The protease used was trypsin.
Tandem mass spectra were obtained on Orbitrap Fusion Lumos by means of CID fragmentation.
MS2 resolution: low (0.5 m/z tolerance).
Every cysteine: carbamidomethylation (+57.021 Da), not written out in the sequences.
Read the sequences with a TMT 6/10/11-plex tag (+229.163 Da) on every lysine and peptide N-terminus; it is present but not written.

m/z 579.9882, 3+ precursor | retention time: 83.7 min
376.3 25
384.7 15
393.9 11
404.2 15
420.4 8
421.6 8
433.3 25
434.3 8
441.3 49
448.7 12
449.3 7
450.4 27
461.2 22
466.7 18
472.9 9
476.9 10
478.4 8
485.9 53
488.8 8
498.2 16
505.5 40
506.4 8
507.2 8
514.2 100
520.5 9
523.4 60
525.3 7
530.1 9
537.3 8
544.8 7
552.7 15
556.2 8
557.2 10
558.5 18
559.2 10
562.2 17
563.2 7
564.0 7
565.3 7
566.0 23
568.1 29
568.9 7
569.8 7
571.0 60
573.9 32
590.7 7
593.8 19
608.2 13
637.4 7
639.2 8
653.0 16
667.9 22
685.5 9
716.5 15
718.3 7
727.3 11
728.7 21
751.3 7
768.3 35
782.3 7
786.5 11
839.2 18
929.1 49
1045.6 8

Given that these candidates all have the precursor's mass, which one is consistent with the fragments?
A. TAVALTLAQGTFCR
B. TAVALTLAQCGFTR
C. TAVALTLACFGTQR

Answer: C (TAVALTLACFGTQR).

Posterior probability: 99%
What each peak is: y3 404.2 | y7^2 420.4 | b7-18^2 441.3 | b7^2 450.4 | y4 461.2 | y8^2 or b8-18^2 476.9 | b8^2 485.9 | b9^2 566.0 | p-18^3 573.9 | y5 608.2 | b11^2 667.9 | b5 685.5 | b12^2 718.3 | y6-17 751.3 | y6 768.3 | b13^2 782.3 | b6 786.5 | y7 839.2